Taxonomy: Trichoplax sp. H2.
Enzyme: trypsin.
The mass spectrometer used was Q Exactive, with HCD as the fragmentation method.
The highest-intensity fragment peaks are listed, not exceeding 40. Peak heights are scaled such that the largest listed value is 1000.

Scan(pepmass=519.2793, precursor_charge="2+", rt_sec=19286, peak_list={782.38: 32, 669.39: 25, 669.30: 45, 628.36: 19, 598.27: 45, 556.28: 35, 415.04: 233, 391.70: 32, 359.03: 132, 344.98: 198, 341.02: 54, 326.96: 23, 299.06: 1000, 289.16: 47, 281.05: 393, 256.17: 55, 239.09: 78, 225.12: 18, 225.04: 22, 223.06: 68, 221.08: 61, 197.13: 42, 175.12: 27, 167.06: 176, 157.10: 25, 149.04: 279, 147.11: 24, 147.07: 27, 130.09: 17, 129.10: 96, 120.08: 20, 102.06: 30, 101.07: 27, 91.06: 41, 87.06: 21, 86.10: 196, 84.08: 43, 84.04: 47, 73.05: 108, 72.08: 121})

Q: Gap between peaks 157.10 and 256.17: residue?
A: The match is valine (V): gap 99.07, residue mass 99.07.

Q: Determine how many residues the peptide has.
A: Its length is 10 residues.

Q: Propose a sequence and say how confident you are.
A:
* VGVLAGHDNR 99%

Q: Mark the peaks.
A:
- immonium V, 72.08
- immonium L/I, 86.10
- immonium N, 87.06
- a2, 129.10
- b2, 157.10
- y1, 175.12
- b3, 256.17
- y2, 289.16
- y7++, 391.70
- y5, 598.27
- y6, 669.30

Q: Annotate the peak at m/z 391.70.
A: The signal at m/z 391.70 corresponds to y7++, namely the last 7 residues (LAGHDNR), charge 2+.

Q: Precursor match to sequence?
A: m/z (calc) = 519.2780; error = +2.6 ppm.

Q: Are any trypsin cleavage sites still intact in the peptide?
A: The peptide contains none.